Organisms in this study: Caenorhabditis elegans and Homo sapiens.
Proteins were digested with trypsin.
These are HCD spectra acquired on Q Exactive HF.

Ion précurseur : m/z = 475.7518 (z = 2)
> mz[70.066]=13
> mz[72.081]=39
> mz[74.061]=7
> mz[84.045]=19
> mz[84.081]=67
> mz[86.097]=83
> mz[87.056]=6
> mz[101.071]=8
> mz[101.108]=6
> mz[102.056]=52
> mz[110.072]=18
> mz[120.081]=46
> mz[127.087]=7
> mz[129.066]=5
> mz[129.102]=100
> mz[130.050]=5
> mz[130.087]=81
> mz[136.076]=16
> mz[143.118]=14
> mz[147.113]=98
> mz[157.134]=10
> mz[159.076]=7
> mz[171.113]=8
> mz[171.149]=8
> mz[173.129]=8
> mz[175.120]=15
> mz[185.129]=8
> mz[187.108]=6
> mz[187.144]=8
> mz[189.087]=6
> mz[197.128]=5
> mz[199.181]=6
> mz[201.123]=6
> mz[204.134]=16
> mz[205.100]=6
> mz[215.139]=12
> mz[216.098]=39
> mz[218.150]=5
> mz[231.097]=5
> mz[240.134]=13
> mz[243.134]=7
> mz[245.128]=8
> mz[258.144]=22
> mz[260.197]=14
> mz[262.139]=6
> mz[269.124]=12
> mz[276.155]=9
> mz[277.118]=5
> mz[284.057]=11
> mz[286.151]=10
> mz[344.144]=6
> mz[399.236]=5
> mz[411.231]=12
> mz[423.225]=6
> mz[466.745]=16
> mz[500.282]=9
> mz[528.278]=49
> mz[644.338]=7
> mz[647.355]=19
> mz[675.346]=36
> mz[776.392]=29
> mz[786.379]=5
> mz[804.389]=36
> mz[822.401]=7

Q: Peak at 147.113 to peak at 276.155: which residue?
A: The observed gap, 129.042, agrees with the residue mass of glutamate (E), 129.043.

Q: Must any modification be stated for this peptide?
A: No.

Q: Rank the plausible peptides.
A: ERLEFEK (confident, 99%)

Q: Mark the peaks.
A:
84.045,immonium E-H2O
84.081,immonium K-NH3
86.097,immonium L/I
101.108,immonium K
102.056,a1
120.081,immonium F
129.102,y1-H2O
130.087,y1-NH3
147.113,y1
215.139,internal LE-CO
243.134,internal LE
258.144,y2-H2O
269.124,b2-NH3
276.155,y2
277.118,internal EF
286.151,b2
399.236,b3
411.231,y6^2+
423.225,y3
466.745,prec-H2O^2+
500.282,a4
528.278,b4
647.355,a5
675.346,b5
776.392,a6
786.379,b6-H2O
804.389,b6